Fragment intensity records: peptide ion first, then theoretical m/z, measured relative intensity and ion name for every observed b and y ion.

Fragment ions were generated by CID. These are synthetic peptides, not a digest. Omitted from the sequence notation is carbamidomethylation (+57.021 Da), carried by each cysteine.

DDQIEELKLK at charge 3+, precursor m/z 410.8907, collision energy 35
147.11  10 = y1
194.65  1 = y3(2+)
231.06  36 = b2
251.19  15 = y4(2+)
260.20  9 = y2
315.71  11 = y5(2+)
359.12  22 = b3
380.23  57 = y6(2+)
388.29  16 = y3
436.78  100 = y7(2+)
472.20  11 = b4
486.24  7 = b8(2+)
500.81  91 = y8(2+)
501.38  90 = y4
542.78  10 = b9(2+)
558.32  24 = y9(2+)
601.25  4 = b5
630.42  7 = y5
730.29  2 = b6
759.46  4 = y6
843.37  1 = b7
872.55  1 = y7
971.47  1 = b8

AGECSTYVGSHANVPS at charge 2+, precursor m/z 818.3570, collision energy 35
258.11  1 = b3
302.17  3 = y3
416.21  1 = y4
418.14  1 = b4
487.25  1 = y5
505.17  1 = b5
515.75  1 = y10(2+)
566.28  3 = y11(2+)
575.24  1 = b11(2+)
606.22  1 = b6
609.79  1 = y12(2+)
610.75  1 = b12(2+)
624.31  2 = y6
667.78  11 = b13(2+)
689.81  1 = y13(2+)
711.34  2 = y7
717.31  64 = b14(2+)
754.33  1 = y14(2+)
765.84  10 = b15(2+)
768.36  12 = y8
769.28  6 = b7
867.43  5 = y9
868.35  8 = b8
925.37  1 = b9
1012.40  1 = b10
1030.50  3 = y10
1131.54  2 = y11
1149.46  1 = b11
1218.57  1 = y12
1220.50  2 = b12
1334.54  9 = b13
1378.61  1 = y13
1433.61  100 = b14

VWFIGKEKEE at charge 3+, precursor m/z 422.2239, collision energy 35
148.06  1 = y1
277.10  1 = y2
286.15  12 = b2
331.67  1 = y5(2+)
360.18  2 = y6(2+)
366.22  1 = b6(2+)
405.20  1 = y3
416.72  3 = y7(2+)
430.74  1 = b7(2+)
433.22  1 = b3
490.26  100 = y8(2+)
534.24  2 = y4
546.31  1 = b4
559.31  1 = b9(2+)
583.30  89 = y9(2+)
603.33  1 = b5
662.34  1 = y5
719.36  2 = y6
731.42  1 = b6
832.44  1 = y7
860.47  1 = b7
979.51  1 = y8

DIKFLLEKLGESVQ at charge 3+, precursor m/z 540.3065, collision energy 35
179.11  1 = b3(2+)
252.64  1 = b4(2+)
380.71  1 = y7(2+)
430.25  1 = b7(2+)
494.30  1 = b8(2+)
617.37  18 = b5
631.85  6 = y11(2+)
632.33  9 = y6
643.87  16 = b11(2+)
687.39  21 = b12(2+)
695.90  6 = y12(2+)
730.45  21 = b6
736.92  100 = b13(2+)
752.44  1 = y13(2+)
760.42  3 = y7
859.49  32 = b7
889.46  3 = y8
987.59  2 = b8
1002.55  1 = y9
1100.67  1 = b9
1115.63  1 = y10
1157.69  1 = b10
1262.70  1 = y11
1286.74  1 = b11
1373.77  1 = b12

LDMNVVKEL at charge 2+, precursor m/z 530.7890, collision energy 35
229.12  20 = b2
261.14  25 = y2
294.19  2 = y5(2+)
351.21  2 = y6(2+)
360.16  17 = b3
389.24  62 = y3
416.73  23 = y7(2+)
465.24  100 = b8(2+)
474.20  47 = b4
474.25  47 = y8(2+)
488.31  82 = y4
573.27  37 = b5
587.38  18 = y5
672.34  39 = b6
701.42  24 = y6
800.43  27 = b7
832.46  27 = y7
929.48  31 = b8
947.49  7 = y8